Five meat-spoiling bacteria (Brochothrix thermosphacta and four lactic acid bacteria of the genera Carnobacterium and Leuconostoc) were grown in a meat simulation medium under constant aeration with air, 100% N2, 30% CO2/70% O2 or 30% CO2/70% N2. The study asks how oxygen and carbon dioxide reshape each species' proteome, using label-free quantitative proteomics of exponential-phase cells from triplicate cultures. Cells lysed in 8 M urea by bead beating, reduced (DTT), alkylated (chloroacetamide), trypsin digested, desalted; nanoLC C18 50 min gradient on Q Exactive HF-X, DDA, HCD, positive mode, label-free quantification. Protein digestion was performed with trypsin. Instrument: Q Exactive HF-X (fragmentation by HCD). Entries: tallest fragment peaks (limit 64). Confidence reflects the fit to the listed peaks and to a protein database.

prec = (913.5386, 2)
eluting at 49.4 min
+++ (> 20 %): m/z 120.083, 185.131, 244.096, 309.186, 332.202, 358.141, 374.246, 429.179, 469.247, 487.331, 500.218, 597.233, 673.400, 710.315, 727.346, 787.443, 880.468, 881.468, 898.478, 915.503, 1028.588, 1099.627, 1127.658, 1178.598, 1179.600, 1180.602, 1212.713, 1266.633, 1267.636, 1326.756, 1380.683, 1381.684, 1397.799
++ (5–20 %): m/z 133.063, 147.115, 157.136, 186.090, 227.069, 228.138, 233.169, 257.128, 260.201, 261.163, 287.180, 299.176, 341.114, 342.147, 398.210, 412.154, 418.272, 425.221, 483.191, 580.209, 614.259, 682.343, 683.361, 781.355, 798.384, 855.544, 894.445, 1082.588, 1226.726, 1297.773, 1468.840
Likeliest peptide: ISVSAAAVGTNPQLVAVTK (confidence 90%)
Formula: C80H140N22O26 | Calculated monoisotopic mass: 1825.0309 Da | Precursor mass error: +17.4 ppm | Cleavages seen: 6 of 18 | Neutral mass: 1825.063 Da | Order taken from the database: I1-A6, G9-N11, P12-V15, A16-T18
Marked peaks: 147.115 y1, 418.272 y4, 855.544 y8, 1127.658 y11, 1226.726 y12, 1297.773 y13
Apparently also in the isolation window: DQNAANLALQNGEINLK, 2+, precursor 913.49. Ions: 244.096 b2, 260.201 y2, 358.141 b3, 374.246 y3, 429.179 b4, 487.331 y4, 500.218 b5, 614.259 b6, 673.400 y6, 727.346 b7, 787.443 y7, 798.384 b8, 915.503 y8, 1028.588 y9, 1099.627 y10, 1212.713 y11, 1326.756 y12, 1397.799 y13, 1468.840 y14